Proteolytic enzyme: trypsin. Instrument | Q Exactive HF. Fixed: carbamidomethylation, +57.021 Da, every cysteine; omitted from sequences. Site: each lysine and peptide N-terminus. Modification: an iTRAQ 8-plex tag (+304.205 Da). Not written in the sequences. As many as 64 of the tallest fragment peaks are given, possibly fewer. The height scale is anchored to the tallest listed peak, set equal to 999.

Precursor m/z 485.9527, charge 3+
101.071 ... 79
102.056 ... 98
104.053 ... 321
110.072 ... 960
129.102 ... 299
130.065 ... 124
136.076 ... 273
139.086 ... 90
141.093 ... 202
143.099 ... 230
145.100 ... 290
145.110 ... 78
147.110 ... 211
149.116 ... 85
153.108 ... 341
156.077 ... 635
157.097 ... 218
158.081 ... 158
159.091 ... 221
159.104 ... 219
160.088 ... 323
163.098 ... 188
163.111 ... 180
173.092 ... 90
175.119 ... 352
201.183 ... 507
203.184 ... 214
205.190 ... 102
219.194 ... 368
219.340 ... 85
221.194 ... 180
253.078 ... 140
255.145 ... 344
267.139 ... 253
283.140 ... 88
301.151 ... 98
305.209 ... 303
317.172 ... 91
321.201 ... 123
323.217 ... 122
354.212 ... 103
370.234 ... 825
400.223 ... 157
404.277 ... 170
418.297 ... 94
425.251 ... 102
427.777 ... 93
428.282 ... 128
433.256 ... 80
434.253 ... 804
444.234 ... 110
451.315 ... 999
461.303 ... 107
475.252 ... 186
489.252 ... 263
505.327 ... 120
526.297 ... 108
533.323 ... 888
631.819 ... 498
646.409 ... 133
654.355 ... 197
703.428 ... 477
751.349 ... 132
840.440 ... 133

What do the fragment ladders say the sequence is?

Neutral precursor mass: 1454.836 Da, from m/z 485.9527 at charge 3+.

Stepping through the y ions from the C-terminus, beginning from water plus a proton (19.018):
y1 156.077: +137.059 = H
y2 255.145: +99.068 = V
y3 354.212: +99.067 = V
y4 425.251: +71.039 = A
y5 526.297: +101.046 = T
y? 654.355: +128.058 = a gap that could be Q, or A + G
Last y ion to whole peptide (MH+): 801.49 = an unassigned stretch

In the b series, reading runs from the N-terminus and begins at a proton (1.007):
b1 434.253: +433.246 = E with the terminal +304.21
b2 533.323: +99.070 = V
b3 646.409: +113.086 = L/I
b4 703.428: +57.019 = G

Given the precursor mass, the b ion at 703.428 and the y ion at 654.355 break bonds that are 99.07 apart: V

Combined: EVLGV[gap 128.058]TAVVH. These steps give only the mass of each gap. L = Leu or Ile.

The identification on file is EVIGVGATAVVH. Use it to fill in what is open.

128.058 Da is GA, whose residues add up to 128.059.
Its calculated mass is 1454.840 Da, and the precursor gives 1454.836.

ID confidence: almost certain, 99%
What each peak is: 102.056 imm(E), 110.072 imm(H), 156.077 y_1, 255.145 y_2, 301.151 int. GATA, 305.209 whole tag, 354.212 y_3, 425.251 y_4, 434.253 b_1, 505.327 a_2, 526.297 y_5, 533.323 b_2, 646.409 b_3, 654.355 y_7, 703.428 b_4